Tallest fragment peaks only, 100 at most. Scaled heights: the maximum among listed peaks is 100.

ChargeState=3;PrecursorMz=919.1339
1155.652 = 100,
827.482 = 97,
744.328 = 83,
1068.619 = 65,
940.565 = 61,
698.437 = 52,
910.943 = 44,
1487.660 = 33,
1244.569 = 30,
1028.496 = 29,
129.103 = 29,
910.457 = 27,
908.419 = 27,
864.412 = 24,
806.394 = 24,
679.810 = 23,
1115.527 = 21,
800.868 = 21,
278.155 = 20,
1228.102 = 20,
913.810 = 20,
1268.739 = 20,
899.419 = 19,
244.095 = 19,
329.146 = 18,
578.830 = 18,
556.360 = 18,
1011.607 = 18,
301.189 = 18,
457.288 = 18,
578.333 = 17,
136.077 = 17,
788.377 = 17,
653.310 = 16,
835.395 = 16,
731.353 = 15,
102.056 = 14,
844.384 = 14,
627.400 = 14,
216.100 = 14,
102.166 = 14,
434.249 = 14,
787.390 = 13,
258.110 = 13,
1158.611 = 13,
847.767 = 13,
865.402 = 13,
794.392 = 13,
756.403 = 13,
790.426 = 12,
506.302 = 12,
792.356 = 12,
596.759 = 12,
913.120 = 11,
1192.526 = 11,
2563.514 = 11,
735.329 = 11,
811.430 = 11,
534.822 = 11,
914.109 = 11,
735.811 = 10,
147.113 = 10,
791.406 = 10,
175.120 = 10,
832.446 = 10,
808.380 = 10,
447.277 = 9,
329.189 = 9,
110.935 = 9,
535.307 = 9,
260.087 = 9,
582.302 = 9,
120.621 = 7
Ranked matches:
- AGEAPRPDAYSENELSGAIEAAVRPGK (0.99)
Modifications: none
Formula: C117H187N35O42
Theoretical neutral mass: 2754.3573 Da
Mass error: +8.2 ppm
Matched intensity: 72%
Protein's organism: Acididesulfobacillus acetoxydans
Measured neutral mass: 2754.380 Da
Order not fixed by the main ion series: A1-E3, P5-R6, P7-D8, P25-G26
Peak labels: immonium E 102.056, y1-H2O 129.103, immonium Y 136.077, y1 147.113, SGA internal 216.100, EN internal 244.095, b3 258.110, y3 301.189, b4 329.146, y4 457.288, y10++ 506.302, y11++ 534.822, y5 556.360, y12++ 578.333, y12++ 13C 578.830, b6 582.302, y6 627.400, b13++ 679.810, y7 698.437, b14-H2O++ 735.329, b14-NH3++ 735.811, b14++ 744.328, y15++ 756.403, b15-NH3++ 792.356, b8 794.392, b15++ 800.868, y8 827.482, b16-H2O++ 835.395, b16++ 844.384, b9 865.402, b18-H2O++ 899.419, b18++ 908.419, precursor-H2O+++ 913.120, y9 940.565, y10 1011.607, b10 1028.496, y11 1068.619, b11 1115.527, y12 1155.652, b24++ 1228.102, b12 1244.569, y13 1268.739, b14 1487.660

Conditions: Sample from Acididesulfobacillus acetoxydans. Conditions of this sample: strain: DSM 29876; material: cells; medium: anoxic basal medium with glycerol and yeast extract; time: mid-exponential phase; treatment: nitrate as electron acceptor (20 mM nitrate). Digestion enzyme: trypsin. MS/MS on Orbitrap Exploris 480, fragmentation by HCD.